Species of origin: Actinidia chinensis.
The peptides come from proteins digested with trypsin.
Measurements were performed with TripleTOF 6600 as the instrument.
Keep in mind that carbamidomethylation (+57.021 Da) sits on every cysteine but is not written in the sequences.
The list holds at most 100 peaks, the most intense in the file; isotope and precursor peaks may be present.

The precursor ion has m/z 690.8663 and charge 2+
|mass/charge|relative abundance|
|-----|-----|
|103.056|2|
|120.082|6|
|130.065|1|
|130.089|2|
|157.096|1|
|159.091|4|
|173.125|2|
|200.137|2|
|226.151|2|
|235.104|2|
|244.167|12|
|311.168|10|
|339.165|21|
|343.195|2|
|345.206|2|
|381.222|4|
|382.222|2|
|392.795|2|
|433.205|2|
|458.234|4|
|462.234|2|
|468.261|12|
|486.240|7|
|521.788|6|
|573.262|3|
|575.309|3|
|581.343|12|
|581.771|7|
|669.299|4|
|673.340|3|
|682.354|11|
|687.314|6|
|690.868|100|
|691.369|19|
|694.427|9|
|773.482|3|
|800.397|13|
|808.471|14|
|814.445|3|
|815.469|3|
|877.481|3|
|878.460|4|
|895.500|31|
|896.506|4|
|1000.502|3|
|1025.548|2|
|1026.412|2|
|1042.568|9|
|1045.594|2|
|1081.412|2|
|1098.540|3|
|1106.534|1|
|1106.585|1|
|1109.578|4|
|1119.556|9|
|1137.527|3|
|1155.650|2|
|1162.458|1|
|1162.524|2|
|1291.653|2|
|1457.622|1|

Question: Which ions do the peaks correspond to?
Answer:
244.167 y2
381.222 y3
468.261 y4
581.343 y5
694.427 y6
808.471 y7
895.500 y8
1042.568 y9
521.788 y9++
1155.650 y10
339.165 b3
486.240 b4
573.262 b5
687.314 b6
800.397 b7
1000.502 b9
130.089 y1-NH3
877.481 y8-H2O
878.460 y8-NH3
1025.548 y9-NH3
669.299 b6-H2O
1119.556 b10-H2O
311.168 a3
682.354 precursor-NH3++
690.868 precursor++
462.234 int. NLFS
120.082 imm. F
382.222 y3 M+1
691.369 precursor++ M+1
896.506 y8 M+1

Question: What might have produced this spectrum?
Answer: (pyro)-QNLFSNLISHPK
How sure: 99%
Also possible: none in contention

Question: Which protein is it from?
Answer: protein-serine/threonine phosphatase (CEY00_Acc10013, A0A2R6R4N6), residues 82 to 93.

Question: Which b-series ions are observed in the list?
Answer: b3, b4, b5, b6, b7 and b9.